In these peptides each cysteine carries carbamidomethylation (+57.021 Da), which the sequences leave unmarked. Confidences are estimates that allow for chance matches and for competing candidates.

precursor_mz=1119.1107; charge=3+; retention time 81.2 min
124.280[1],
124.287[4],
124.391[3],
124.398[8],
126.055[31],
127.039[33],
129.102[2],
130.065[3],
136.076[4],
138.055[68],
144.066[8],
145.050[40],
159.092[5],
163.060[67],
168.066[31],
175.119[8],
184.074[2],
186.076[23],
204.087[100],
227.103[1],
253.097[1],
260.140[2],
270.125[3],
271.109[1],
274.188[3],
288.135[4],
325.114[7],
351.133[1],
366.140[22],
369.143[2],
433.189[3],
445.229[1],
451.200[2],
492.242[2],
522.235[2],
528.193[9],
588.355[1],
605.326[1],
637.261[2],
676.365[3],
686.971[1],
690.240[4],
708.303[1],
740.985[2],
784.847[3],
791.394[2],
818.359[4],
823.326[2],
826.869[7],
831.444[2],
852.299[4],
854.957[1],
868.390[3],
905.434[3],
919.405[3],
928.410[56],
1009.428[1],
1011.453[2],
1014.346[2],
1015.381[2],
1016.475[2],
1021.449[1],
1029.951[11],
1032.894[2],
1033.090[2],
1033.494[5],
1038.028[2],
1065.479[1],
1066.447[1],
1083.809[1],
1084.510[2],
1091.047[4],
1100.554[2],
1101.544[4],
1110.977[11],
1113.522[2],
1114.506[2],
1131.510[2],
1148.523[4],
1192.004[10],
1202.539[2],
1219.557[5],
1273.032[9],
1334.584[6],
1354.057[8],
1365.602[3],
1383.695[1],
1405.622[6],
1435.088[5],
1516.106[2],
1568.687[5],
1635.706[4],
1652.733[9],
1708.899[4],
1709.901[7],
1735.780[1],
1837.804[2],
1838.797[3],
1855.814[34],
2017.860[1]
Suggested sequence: WTYADADQNDALN(HexNAc2Hex8)R
Reliability: 0.90
Theoretical neutral mass: 3354.3040 Da
Intensity explained: 57%
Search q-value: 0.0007
Interpreted peaks:
* 136.076 = Imm-Y
* 138.055 = ox HexNAc fragment
* 144.066 = ox HexNAc fragment
* 159.092 = Imm-W
* 168.066 = ox HexNAc-2H2O
* 175.119 = y1
* 186.076 = ox HexNAc-H2O
* 204.087 = ox HexNAc
* 260.140 = a2
* 270.125 = b2-H2O
* 288.135 = b2
* 366.140 = ox HexHexNAc
* 433.189 = b3-H2O
* 451.200 = b3
* 522.235 = b4
* 528.193 = ox Hex2HexNAc
* 637.261 = b5
* 686.971 = Y2^3+
* 708.303 = b6
* 740.985 = Y3^3+
* 823.326 = b7
* 826.869 = Y0^2+
* 928.410 = y8-NH3
* 1016.475 = y9
* 1029.951 = Y2^2+
* 1110.977 = Y3^2+
* 1131.510 = y10
* 1192.004 = Y4^2+
* 1202.539 = y11
* 1273.032 = Y5^2+
* 1365.602 = y12
* 1652.733 = Y0
* 1855.814 = Y1

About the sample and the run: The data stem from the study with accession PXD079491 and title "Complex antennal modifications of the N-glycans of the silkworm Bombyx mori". The origin of the sample is Bombyx mori. Proteins were subjected to digestion with trypsin. The measurements used Q Exactive HF as the mass spectrometer and HCD for fragmentation.